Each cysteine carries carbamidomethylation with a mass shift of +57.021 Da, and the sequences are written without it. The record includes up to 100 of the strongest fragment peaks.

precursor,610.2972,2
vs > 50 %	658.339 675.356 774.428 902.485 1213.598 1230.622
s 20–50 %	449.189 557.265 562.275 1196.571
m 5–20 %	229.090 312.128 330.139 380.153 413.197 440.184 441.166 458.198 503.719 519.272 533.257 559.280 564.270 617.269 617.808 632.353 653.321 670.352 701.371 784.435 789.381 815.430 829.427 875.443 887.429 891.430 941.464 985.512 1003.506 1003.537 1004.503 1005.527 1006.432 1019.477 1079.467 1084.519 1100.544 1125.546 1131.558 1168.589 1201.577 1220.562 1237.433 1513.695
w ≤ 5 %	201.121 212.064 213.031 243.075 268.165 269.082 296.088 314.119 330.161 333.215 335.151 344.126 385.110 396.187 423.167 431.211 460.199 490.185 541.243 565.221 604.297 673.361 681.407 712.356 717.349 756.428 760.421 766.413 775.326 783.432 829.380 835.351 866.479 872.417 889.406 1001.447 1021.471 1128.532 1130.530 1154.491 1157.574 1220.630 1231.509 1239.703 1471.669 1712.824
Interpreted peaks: 201.121 [b2], 330.161 [b3], 413.197 [b4-H2O], 431.211 [b4], 658.339 [y6], 789.381 [y7], 872.417 [y8-H2O], 1001.447 [y9-H2O], 1019.477 [y9]
Top candidate: SLETMPPETSK (highly likely, 90%)
PTMs: none | Molecular formula: C51H86N12O20S | Precursor mass error: -0.3 ppm | Explained intensity: 13% | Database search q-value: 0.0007 | Protein match: Protein SON (Son, Q9QX47) | Precursor neutral mass: 1218.580 Da | Order not fixed by the main ion series: S1-L2, P6-K11

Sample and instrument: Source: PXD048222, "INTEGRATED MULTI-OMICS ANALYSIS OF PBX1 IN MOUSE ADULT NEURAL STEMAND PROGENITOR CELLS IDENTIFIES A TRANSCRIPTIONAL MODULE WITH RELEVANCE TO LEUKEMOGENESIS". Organism(s): Mus musculus. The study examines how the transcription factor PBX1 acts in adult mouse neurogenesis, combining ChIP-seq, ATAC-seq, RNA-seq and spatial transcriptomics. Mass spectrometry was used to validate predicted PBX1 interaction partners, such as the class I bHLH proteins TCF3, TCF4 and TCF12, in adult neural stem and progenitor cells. The protease here was trypsin. The spectra were recorded on timsTOF Pro 2. Fragment peaks have been charge-reduced to 1+ wherever their charge could be determined.